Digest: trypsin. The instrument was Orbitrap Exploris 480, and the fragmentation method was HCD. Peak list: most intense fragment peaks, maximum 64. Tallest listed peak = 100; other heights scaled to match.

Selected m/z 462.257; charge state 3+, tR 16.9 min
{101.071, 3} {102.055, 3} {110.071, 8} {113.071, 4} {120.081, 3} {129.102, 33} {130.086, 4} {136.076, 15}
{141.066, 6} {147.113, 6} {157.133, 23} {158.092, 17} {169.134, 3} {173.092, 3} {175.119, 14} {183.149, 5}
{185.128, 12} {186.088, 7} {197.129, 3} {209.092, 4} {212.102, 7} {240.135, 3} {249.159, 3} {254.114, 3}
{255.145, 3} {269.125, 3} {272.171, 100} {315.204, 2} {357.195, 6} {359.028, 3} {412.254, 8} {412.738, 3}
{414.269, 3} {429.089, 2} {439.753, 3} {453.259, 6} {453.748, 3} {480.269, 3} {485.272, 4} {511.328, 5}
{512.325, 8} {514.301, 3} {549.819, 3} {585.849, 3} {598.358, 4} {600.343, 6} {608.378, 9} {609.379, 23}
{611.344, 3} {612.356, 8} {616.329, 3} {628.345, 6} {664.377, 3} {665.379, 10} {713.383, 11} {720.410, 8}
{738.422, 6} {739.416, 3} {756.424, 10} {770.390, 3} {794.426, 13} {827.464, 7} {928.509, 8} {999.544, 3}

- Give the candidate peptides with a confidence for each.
  * NATAGTLKQLDPR [99%]

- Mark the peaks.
  imm(Q) = 101.071, a2 = 158.092, y1 = 175.119, b2 = 186.088, y2-NH3 = 255.145, b3-H2O = 269.125, y2 = 272.171, int(KQLD) = 485.272, y9(2+) = 514.301, y10(2+) = 549.819, y11(2+) = 600.343, y5 = 628.345, y6-H2O = 738.422, b8-H2O = 739.416

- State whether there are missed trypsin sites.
  Number missed: 1, directly after K8.

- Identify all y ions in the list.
  y1, y2, y5, y9, y10 and y11.

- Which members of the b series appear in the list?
  b2.

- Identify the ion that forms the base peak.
  m/z 272.171 = y2; the last 2 residues (PR), charge 1+.